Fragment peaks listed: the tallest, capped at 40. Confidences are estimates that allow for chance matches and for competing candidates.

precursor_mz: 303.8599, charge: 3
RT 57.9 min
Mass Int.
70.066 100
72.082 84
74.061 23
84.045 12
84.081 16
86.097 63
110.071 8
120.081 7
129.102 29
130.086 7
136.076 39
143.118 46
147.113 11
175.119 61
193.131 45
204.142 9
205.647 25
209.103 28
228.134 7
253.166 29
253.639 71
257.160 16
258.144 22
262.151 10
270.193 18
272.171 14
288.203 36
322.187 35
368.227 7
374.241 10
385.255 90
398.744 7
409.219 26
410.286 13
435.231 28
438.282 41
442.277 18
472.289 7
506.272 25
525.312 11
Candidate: LRPASPLR (0.99)
Modifications: none; Backbone bonds with an ion: 6 of 7; Precursor neutral mass: 908.558 Da
Identified fragments:
* 70.066 = P immonium
* 385.255 = y3
* 86.097 = L/I immonium
* 175.119 = y1
* 193.131 = y3^2+
* 438.282 = b4
* 288.203 = y2
* 253.166 = b2-NH3
* 270.193 = b2
* 410.286 = a4
* 525.312 = b5
* 398.744 = y7^2+
* 368.227 = b7^2+
* 228.134 = y4-NH3^2+
* 472.289 = y4

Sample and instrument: Proteins were cut into peptides with trypsin. Mass spectrometer: Q Exactive. Fragmentation method: HCD.